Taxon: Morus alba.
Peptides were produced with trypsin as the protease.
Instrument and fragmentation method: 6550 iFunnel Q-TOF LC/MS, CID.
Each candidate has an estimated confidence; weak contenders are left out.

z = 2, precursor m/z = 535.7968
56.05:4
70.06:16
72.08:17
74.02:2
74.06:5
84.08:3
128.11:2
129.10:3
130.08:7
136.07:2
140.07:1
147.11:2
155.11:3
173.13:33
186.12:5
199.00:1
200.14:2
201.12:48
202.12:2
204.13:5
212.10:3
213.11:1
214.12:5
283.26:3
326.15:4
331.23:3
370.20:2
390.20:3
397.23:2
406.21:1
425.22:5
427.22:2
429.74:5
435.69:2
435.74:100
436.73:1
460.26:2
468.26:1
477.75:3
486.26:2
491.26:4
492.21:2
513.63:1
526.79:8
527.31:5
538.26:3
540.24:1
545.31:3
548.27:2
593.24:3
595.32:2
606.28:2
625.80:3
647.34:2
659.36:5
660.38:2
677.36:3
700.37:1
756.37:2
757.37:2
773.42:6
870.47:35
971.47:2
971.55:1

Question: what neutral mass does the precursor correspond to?
1069.579 Da, obtained as 2 × (m/z − 1.00728).

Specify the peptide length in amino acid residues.
Its length is 10 residues.

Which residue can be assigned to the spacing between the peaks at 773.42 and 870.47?
The step is 97.05; proline (P) has residue mass 97.05 and matches it.

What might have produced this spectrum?
VTPNNVDIAK - 0.99

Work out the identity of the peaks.
y8++ (435.74) | b2 (201.12) | y8 (870.47) | a2 (173.13) | Imm-V (72.08) | Imm-P (70.06) | precursor-H2O++ (526.79) | y1-NH3 (130.08) | y7 (773.42) | Imm-T (74.06) | y6 (659.36) | internal-PNN (326.15) | y9-NH3++ (477.75) | Imm-K-NH3 (84.08) | y3 (331.23) | y1-H2O (129.10) | y1 (147.11) | y8-NH3++ (427.22) | y9++ (486.26) | internal-PNNVD (540.24)

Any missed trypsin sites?
No missed sites.

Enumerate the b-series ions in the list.
b2.

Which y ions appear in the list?
y1, y3, y6, y7, y8 and y9.